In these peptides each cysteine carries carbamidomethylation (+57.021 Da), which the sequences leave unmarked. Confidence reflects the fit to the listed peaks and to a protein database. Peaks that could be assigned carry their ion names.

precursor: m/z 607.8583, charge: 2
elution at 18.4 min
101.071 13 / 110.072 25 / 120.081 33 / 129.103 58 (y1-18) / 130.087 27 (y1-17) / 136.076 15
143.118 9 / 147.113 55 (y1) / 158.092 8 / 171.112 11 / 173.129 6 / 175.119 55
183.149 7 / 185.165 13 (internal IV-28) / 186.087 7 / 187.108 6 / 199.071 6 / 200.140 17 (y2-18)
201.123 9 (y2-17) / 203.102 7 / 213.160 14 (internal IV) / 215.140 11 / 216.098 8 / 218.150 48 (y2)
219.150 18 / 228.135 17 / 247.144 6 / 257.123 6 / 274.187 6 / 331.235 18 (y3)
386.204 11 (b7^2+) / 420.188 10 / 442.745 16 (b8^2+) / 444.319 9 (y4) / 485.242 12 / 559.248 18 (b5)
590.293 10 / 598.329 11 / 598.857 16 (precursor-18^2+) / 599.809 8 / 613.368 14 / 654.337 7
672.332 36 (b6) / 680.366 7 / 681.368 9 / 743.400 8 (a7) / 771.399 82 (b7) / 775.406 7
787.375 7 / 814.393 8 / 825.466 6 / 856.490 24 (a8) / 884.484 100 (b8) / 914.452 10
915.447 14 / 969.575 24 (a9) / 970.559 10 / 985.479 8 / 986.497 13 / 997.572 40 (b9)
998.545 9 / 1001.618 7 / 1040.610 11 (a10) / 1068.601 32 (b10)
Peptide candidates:
- ERASDIVLLAK | fairly high
Modified residues: none
Intensity explained: 60%
Bond coverage: 6 of 10
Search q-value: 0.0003
Order not shown by the fragments: E1-D5

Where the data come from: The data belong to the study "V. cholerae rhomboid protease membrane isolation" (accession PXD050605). Biological source: Vibrio cholerae O1 biovar El Tor str. N16961. Cells lysed by French Press, membranes pelleted by ultracentrifugation, SDS-PAGE gel cut into 10 bands, in-gel trypsin digestion, nanoLC-MS/MS on Orbitrap Fusion Lumos, data-dependent acquisition. Sample details: strain: N16961; material: membrane fraction; fraction: gel band 10. Enzymatic digestion was performed using trypsin. The instrument in this experiment was Orbitrap Fusion Lumos.